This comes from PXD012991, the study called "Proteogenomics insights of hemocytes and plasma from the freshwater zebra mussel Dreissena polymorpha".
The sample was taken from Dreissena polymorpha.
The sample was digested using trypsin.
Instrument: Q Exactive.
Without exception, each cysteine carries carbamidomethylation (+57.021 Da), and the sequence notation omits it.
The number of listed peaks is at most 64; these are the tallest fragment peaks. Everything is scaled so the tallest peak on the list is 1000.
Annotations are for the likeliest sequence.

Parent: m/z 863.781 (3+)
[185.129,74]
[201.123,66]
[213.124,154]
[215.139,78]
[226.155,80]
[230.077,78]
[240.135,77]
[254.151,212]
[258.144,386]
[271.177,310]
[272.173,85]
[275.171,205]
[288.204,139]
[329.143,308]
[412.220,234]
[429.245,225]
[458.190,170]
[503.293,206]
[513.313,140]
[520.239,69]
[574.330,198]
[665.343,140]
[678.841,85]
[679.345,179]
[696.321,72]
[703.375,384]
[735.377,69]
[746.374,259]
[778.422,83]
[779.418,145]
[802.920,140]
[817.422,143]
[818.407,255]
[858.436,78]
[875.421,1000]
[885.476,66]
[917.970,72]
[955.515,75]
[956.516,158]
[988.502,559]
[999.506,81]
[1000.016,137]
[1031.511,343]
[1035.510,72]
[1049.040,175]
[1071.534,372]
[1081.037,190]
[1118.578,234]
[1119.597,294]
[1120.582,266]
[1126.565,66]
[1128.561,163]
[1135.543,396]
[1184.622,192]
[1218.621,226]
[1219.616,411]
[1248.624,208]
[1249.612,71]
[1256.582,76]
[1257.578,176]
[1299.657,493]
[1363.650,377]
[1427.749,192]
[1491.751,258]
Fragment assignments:
* 230.08 = int. ND
* 240.14 = b3-H2O
* 258.14 = b3
* 271.18 = y2-NH3
* 288.20 = y2
* 329.14 = int. VND
* 412.22 = b4-NH3
* 429.25 = b4
* 458.19 = int. NDVE
* 503.29 = y4
* 574.33 = y5
* 703.38 = y6
* 746.37 = y13²⁺
* 802.92 = y14²⁺
* 818.41 = y7
* 858.44 = y15-H2O²⁺
* 875.42 = y8
* 988.50 = y9
* 999.51 = b18-H2O²⁺
* 1000.02 = b18-H2O²⁺ M+1
* 1031.51 = y18²⁺
* 1035.51 = b19-NH3²⁺
* 1049.04 = y19-CH4SO²⁺
* 1081.04 = y19²⁺
* 1135.54 = y10
* 1184.62 = y11-CH4SO
* 1248.62 = y11
* 1299.66 = y12-CH4SO
* 1363.65 = y12
* 1427.75 = y13-CH4SO
* 1491.75 = y13
Peptide: SAVK[Carbamyl]VNDVEIKDIM[Oxidation]IGDEASQLR
Assignment confidence: 0.90
Runners-up: none found
Modified residues: carbamylation on K4 and oxidation on M14 | Cleavages seen: 15 of 22 | Neutral mass: 2588.321 Da